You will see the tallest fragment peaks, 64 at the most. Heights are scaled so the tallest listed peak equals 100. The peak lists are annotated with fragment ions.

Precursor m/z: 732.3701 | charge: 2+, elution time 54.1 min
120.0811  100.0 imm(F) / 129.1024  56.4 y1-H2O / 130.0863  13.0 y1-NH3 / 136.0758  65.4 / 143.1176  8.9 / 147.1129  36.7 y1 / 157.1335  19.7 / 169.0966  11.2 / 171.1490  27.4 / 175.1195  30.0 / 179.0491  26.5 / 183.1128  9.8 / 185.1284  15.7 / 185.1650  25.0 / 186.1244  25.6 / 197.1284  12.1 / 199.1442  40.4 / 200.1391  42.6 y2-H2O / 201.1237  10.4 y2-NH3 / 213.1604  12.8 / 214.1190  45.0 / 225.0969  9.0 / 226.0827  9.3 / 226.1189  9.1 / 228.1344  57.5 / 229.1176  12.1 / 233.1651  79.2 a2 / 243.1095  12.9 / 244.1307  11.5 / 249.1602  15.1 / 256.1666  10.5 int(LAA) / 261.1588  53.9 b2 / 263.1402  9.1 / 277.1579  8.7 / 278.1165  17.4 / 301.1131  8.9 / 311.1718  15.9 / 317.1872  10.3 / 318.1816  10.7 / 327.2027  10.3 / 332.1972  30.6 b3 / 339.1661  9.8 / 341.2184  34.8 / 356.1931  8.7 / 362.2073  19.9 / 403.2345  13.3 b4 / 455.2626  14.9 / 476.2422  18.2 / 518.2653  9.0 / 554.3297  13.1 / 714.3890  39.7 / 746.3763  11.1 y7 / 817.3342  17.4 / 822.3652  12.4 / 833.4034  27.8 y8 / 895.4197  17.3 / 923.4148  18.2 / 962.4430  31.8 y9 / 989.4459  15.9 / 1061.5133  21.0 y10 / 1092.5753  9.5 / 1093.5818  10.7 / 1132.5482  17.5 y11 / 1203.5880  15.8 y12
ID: FLAAVESGNVEEAK, probability 99%
Modifications: none
Formula: C64H102N16O23
Matched intensity: 40%
Bond coverage: 7 of 13
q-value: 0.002

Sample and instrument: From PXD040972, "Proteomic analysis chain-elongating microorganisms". The sample: organism: Clostridium kluyveri-dominated enrichment culture; material: cell pellet; medium: mineral medium. Protease used: trypsin. MS instrument: Q Exactive | fragmentation: HCD.